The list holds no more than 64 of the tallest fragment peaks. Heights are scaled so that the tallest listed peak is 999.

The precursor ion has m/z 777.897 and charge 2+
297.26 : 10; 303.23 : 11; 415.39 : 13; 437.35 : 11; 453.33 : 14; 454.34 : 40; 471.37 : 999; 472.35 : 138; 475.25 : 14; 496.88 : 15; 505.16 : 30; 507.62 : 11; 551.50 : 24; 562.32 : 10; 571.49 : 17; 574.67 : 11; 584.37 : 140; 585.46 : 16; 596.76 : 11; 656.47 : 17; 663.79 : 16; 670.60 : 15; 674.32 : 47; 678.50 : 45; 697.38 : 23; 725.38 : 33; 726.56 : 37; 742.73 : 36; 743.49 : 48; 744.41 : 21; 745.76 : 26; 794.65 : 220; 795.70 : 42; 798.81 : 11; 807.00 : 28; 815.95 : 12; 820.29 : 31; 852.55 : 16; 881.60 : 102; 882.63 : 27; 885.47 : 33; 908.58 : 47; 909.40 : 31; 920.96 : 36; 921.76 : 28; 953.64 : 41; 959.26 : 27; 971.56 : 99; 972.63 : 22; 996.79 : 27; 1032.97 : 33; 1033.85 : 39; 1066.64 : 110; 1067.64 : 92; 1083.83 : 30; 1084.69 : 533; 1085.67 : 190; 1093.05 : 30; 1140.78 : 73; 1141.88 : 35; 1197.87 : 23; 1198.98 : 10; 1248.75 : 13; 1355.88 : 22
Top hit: (cam)-AASQGSDSPLLPAQR
Certainty: 0.70
Lower-ranked matches: nothing close
Neutral mass: 1553.779 Da
Peak annotations:
y4: 471.37
b11: 1084.69
y7: 794.65
b11 13C: 1085.67
y5: 584.37
b11-H2O or y10-NH3: 1066.64
y8: 881.60
b10: 971.56
y11: 1140.78
b8-H2O: 743.49
b7: 674.32
y13(2+): 678.50
y7 13C: 795.70
b10-H2O: 953.64
y11 13C: 1141.88
y10: 1083.83
y9: 996.79
y8 13C: 882.63
y6: 697.38
b10 13C: 972.63
y13: 1355.88
y5 13C: 585.46
y2: 303.23

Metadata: The specimen is from Homo sapiens. Sample conditions: strain: MDA-MB-231; material: cells; extract: avidin pulldown of biotinylated proteins. Digest: trypsin. Measured on LTQ Orbitrap Velos. The fragment scans are low resolution (about ±0.5 m/z).